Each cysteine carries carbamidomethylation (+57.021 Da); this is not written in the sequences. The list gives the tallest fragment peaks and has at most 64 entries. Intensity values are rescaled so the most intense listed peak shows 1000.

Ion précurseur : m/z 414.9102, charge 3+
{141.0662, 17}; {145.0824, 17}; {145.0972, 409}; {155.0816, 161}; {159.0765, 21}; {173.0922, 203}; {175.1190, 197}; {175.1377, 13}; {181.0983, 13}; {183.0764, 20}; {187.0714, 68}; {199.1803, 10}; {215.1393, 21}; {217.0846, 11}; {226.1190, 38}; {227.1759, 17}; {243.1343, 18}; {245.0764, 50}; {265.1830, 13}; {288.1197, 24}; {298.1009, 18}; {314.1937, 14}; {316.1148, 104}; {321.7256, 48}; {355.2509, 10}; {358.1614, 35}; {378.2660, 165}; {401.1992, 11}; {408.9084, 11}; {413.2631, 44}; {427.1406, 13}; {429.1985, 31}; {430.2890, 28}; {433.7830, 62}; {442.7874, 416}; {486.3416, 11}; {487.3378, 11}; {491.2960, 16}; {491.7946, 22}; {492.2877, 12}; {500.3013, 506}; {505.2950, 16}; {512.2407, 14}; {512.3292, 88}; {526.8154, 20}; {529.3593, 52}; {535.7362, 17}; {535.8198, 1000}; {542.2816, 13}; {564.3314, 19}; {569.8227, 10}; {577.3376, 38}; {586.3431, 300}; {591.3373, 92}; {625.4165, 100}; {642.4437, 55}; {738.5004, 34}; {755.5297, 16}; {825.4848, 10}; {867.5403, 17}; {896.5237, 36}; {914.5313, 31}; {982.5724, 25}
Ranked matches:
  ATADELLVVRR	99%
PTMs: none
Chemical formula: C53H95N17O17
Precursor mass error: -0.3 ppm
Bonds covered: 9 of 10
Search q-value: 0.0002
From protein: Uncharacterized protein (RvY_04649, A0A1D1UZ04)
Species: Ramazzottius varieornatus
Precursor neutral mass: 1241.709 Da
Fragment assignments: a2 145.0972; b2-H2O 155.0816; int. AD-CO 159.0765; b2 173.0922; y1 175.1190; int. AD 187.0714; int. LL-CO 199.1803; int. EL-CO 215.1393; b3-H2O 226.1190; int. LL 227.1759; int. EL 243.1343; int. DE 245.0764; y4++ 265.1830; int. TAD 288.1197; int. ADE-H2O 298.1009; y2-NH3 314.1937; int. ADE 316.1148; y5++ 321.7256; int. DEL 358.1614; y6++ 378.2660; precursor-H2O+++ 408.9084; y3-NH3 413.2631; int. ADEL 429.1985; y3 430.2890; y7-H2O++ 433.7830; y7++ 442.7874; y8-H2O++ 491.2960; y8++ 500.3013; y4-NH3 512.3292; y9-H2O++ 526.8154; y4 529.3593; y9++ 535.8198; y10-H2O++ 577.3376; y10++ 586.3431; y5-NH3 625.4165; y5 642.4437; y6-NH3 738.5004; y6 755.5297; y7-NH3 867.5403; y8-NH3 982.5724

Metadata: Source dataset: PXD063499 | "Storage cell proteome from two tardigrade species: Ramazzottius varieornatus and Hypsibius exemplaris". The study covers Ramazzottius varieornatus and Hypsibius exemplaris. Sample details: material: storage cells; treatment: starved 48 h. Enzymatic digestion was performed using trypsin. For these measurements the instrument was Orbitrap Exploris 480 and fragmentation was done by HCD.